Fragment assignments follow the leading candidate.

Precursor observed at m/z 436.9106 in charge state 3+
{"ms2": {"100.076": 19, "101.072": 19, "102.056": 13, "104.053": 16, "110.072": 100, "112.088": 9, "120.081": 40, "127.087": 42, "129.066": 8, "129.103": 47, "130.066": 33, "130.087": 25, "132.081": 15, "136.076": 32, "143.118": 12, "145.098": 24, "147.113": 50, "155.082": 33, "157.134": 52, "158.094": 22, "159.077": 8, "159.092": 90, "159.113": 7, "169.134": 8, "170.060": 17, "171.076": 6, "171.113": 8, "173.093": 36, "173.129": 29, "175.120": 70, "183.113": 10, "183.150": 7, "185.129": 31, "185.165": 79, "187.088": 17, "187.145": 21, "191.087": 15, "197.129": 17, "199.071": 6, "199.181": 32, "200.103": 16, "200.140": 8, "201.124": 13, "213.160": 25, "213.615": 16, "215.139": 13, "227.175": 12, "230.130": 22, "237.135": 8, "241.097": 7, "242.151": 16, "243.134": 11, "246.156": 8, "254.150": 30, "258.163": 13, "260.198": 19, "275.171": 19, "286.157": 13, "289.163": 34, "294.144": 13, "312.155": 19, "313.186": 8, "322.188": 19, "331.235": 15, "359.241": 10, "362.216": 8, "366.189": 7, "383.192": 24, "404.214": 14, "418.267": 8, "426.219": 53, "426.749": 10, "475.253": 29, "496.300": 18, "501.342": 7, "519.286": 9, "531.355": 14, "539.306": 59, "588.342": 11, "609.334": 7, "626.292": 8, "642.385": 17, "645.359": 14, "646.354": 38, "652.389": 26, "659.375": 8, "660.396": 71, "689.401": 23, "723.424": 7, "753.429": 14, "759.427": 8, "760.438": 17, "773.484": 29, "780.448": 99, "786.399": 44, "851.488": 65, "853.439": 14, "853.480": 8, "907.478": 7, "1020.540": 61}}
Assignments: {"110.07": "immonium H", "112.09": "immonium R-NH3", "145.10": "a2", "155.08": "b2-H2O", "158.09": "y1-NH3", "159.09": "immonium W", "173.09": "b2", "175.12": "y1", "200.10": "int. AGA", "213.62": "y4^2+", "242.15": "int. GAL", "254.15": "b3-H2O", "289.16": "y3", "313.19": "int. AGAL", "362.22": "y7^2+", "426.22": "y4", "519.29": "y10^2+", "539.31": "y5", "652.39": "y6", "723.42": "y7", "780.45": "y8", "851.49": "y9", "1020.54": "y10-NH3"}
Proposed peptide: ATVWAGALLHGGR
Confidence: confident
Modified residues: none
Formula: C59H93N19O15
Bonds covered: 10 of 12
Protein: Uncharacterized protein (SRIMR7_21585, A0ABY3Z4Q3)
Protein positions: 438-450
Protein's organism: Streptomyces rimosus
Observed mass: 1307.710 Da
Residues whose order the peaks leave open: A1-T2

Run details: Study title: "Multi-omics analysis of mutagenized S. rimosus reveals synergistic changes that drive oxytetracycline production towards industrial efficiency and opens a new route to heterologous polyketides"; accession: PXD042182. Organism: Streptomyces rimosus subsp. rimosus. Experimental condition: material: cells. Proteins were cut into peptides with trypsin. Recorded on Q Exactive HF. These are deconvoluted peaks, so an ion of higher charge, the precursor included, can appear at its 1+ m/z.